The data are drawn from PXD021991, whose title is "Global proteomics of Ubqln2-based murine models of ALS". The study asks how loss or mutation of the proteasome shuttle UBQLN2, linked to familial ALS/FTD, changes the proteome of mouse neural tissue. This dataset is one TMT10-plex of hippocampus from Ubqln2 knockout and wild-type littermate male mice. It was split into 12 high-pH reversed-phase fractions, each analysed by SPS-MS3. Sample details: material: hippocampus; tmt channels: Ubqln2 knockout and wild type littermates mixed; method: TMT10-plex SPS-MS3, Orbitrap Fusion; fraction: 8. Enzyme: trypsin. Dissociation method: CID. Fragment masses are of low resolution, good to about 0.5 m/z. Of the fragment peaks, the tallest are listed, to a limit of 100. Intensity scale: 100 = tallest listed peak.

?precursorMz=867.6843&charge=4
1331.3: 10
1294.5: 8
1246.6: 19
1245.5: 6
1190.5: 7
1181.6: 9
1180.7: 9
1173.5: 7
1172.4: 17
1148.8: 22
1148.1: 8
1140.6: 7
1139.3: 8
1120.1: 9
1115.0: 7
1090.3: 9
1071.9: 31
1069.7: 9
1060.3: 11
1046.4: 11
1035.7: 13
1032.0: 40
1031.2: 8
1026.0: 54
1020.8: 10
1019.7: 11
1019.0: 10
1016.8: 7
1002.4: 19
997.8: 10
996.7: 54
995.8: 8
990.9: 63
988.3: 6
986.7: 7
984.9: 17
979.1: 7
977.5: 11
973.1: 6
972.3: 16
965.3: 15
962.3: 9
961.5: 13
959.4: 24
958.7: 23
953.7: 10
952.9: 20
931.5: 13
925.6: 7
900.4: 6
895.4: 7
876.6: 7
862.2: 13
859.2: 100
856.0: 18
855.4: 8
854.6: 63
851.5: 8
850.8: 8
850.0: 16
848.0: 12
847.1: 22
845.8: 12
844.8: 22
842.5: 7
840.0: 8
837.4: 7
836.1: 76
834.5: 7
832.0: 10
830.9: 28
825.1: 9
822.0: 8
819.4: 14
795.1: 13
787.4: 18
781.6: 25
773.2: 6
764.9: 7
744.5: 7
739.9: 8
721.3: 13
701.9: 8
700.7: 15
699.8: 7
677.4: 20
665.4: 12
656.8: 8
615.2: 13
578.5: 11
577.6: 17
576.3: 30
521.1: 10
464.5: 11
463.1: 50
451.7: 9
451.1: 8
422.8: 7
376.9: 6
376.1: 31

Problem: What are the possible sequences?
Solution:
1) [TMT6plex]-DDQQQGASLGTSQDNSQTSSLIDGQTLSK[TMT6plex]	99%

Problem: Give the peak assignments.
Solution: 376.1 = y1 +K[TMT6plex] | 463.1 = y2 +S | 576.3 = y3 +L | 677.4 = y4 +T | 977.5 = y7 +DGQ | 739.9 = y12++ | 1026.0 = y17++ | 1069.7 = y18++ +S | 1120.1 = y19++ +T | 1148.8 = y20++ +G | 972.3 = b7 | 1172.4 = b9 +SL | 830.9 = b14++ | 931.5 = b16++ +NS | 787.4 = y5-H2O | 895.4 = y15-H2O++ | 822.0 = b14-H2O++ | 1180.7 = b21-H2O++ | 1173.5 = b9 isotope

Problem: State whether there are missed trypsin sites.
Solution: No site was missed.

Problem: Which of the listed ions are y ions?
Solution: y1, y2, y3, y4, y7, y12, y17, y18, y19 and y20.

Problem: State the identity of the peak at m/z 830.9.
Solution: You are looking at b14++ at m/z 830.9, which corresponds to the first 14 residues (DDQQQGASLGTSQD), charge 2+.

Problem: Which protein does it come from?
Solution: Long-chain-fatty-acid--CoA ligase ACSBG1 (Acsbg1, Q99PU5, Mus musculus), residues 23 to 51.